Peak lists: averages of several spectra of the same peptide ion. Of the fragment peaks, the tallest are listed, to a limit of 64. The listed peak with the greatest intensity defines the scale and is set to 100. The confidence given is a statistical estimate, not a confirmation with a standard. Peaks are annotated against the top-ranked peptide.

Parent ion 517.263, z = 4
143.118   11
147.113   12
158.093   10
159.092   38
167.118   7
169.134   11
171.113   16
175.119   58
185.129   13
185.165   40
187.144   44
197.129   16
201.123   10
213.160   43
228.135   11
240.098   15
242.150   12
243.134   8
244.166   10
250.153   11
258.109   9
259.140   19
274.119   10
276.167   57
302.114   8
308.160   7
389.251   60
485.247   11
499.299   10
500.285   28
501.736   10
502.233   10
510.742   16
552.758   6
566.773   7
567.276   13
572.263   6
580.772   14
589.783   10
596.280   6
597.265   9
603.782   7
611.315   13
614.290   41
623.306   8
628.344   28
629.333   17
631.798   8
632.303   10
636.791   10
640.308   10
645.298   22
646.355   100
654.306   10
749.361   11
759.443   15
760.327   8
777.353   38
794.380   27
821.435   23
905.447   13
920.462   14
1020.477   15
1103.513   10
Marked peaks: 175.119 y1 +R, 276.167 y2 +T, 389.251 y3 +I, 646.355 y5 +EQ, 759.443 y6 +I, 485.247 b4, 614.290 b5 +E, 777.353 b6 +Y, 905.447 b7 +K, 1020.477 b8 +D, 510.742 b8^2, 603.782 b9^2 +W, 654.306 b10^2 +T, 158.093 y1-NH3, 259.140 y2-NH3, 499.299 y4-H2O, 500.285 y4-NH3, 250.153 y4-H2O^2, 628.344 y5-H2O, 596.280 b5-H2O, 597.265 b5-NH3, 760.327 b6-NH3, 501.736 b8-H2O^2, 502.233 b8-NH3^2, 645.298 b10-H2O^2, 749.361 a6, 240.098 int. EQ-H2O, 242.150 int. QI, 243.134 int. IE, 258.109 int. EQ, 274.119 int. DW-CO, 302.114 int. DW, 159.092 immonium W
Proposed peptide: QREAEYKDWTIEQITR
Probability correct: 99%
Explained intensity: 61% | From protein: Tryptophanase (tnaA, P0A853) | Location: 240-255

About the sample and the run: Organism of origin: Escherichia coli. For these spectra the fragmentation method was HCD.